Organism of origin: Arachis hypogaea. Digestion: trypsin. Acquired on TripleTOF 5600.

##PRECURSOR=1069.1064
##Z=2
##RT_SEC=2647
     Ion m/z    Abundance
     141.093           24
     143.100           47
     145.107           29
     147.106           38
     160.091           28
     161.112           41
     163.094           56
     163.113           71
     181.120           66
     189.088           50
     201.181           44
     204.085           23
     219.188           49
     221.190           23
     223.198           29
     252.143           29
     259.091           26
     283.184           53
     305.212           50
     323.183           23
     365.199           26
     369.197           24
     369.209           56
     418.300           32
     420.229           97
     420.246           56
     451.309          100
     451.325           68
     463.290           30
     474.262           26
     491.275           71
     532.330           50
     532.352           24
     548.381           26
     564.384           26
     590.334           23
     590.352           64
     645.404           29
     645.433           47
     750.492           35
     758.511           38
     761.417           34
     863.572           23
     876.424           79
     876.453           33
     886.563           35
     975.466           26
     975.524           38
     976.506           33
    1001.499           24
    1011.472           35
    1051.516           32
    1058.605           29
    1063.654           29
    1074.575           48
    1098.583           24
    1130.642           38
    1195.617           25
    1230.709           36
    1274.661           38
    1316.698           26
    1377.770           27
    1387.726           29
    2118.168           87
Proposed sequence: [+304.2054]-DAVGNDVVAELWLK[+304.2054] (99%)
PTMs: an iTRAQ 8-plex tag on the N-terminus and an iTRAQ 8-plex tag on K14; Theoretical neutral mass: 2136.2040 Da; Precursor error: -2.7 ppm; Backbone bonds with an ion: 10 of 13; Order taken from the database: G4-N5, A9-E10, W12-L13
Labelled peaks: 451.33 y1, 750.49 y3, 863.57 y4, 1063.65 y6, 420.25 b1, 491.28 b2, 590.35 b3, 761.42 b5, 876.42 b6, 975.52 b7, 1074.58 b8, 1274.66 b10, 1387.73 b11, 463.29 a2, 305.21 cleaved tag